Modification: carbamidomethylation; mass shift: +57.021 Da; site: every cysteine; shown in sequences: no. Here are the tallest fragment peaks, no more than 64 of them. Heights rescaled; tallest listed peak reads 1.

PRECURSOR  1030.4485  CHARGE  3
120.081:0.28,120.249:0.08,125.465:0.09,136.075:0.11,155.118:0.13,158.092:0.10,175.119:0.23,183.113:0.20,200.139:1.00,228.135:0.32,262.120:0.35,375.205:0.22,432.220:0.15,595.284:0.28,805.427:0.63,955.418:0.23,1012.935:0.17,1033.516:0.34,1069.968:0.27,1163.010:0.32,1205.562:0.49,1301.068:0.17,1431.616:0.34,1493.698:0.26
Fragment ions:
  175.119 y1 +R
  432.220 y3 +QE
  595.284 y4 +Y
  805.427 y6 +PL
  1033.516 y8 +NN
  1205.562 y10 +GD
  1493.698 y12 +CK
  955.418 y16(2+)
  1012.935 y17(2+) +D
  1069.968 y18(2+) +N
  1163.010 y19(2+) +W
  1301.068 y21(2+) +FE
  1431.616 y23(2+) +FN
  228.135 b2 +NI
  375.205 b3 +F
  158.092 y1-NH3
  200.139 a2
  262.120 int. FN
  120.081 F immonium
  136.075 Y immonium
Interpretation: NIFNFEWNDAEDTCKGDNNPLYQER
Probability: 0.99
PTMs: only the fixed ones; Formula: C133H189N37O47S; Theoretical neutral mass: 3088.3257 Da; Precursor mass error: -0.7 ppm; Share of listed intensity explained: 93%; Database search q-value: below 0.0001; From protein: RNA helicase (TGME49_298020, S8GUE5); Order not shown by the fragments: N1-I2, F5-E6, A10-T13, C14-K15, G16-D17, P20-L21, Q23-E24

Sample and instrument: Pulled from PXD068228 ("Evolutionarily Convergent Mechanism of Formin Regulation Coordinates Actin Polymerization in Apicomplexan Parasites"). Sample source (organism): Toxoplasma gondii ME49. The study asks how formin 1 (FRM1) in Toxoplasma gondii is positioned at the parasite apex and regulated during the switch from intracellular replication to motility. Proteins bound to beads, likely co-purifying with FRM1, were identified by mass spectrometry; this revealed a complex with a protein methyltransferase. Conditions of this sample: strain: ME49; extract: in-gel tryptic digest. Protease: trypsin. MS used: Orbitrap Eclipse.